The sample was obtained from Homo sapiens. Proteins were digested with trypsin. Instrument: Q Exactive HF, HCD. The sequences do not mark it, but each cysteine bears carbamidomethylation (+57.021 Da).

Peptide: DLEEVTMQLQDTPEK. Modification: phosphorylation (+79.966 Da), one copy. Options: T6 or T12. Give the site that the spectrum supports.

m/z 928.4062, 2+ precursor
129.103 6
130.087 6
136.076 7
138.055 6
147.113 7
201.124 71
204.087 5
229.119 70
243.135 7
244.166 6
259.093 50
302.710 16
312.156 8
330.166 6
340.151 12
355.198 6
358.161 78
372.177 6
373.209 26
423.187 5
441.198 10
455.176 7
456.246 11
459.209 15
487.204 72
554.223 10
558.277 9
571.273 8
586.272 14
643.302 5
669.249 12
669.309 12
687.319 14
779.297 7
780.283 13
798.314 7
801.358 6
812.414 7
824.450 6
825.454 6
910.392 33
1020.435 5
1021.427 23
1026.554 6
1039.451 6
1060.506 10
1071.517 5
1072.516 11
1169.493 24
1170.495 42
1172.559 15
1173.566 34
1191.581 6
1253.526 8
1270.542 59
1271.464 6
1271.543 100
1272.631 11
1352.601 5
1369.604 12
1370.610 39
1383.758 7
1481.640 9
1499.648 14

On the basis of b6 at 687.319, y7 at 910.392 and y9 at 1169.493, the site that fits is T12, not T6. The site is T12: DLEEVTMQLQDT[Phospho]PEK.

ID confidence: 0.99
Matched peaks: 147.11 y1; 373.21 y3; 554.22 y4; 669.25 y5; 910.39 y7; 1169.49 y9; 1270.54 y10; 1369.60 y11; 229.12 b2; 358.16 b3; 487.20 b4; 586.27 b5; 687.32 b6; 129.10 y1-H2O; 130.09 y1-NH3; 355.20 y3-H2O; 456.25 y4-H3PO4; 571.27 y5-H3PO4; 779.30 y6-H2O; 780.28 y6-NH3; 812.41 y7-H3PO4; 1020.44 y8-H2O; 1021.43 y8-NH3; 1071.52 y9-H3PO4; 1172.56 y10-H3PO4; 340.15 b3-H2O; 669.31 b6-H2O; 201.12 a2; 330.17 a3; 459.21 a4; 558.28 a5; 243.14 internal LE; 259.09 internal EE; 372.18 internal LEE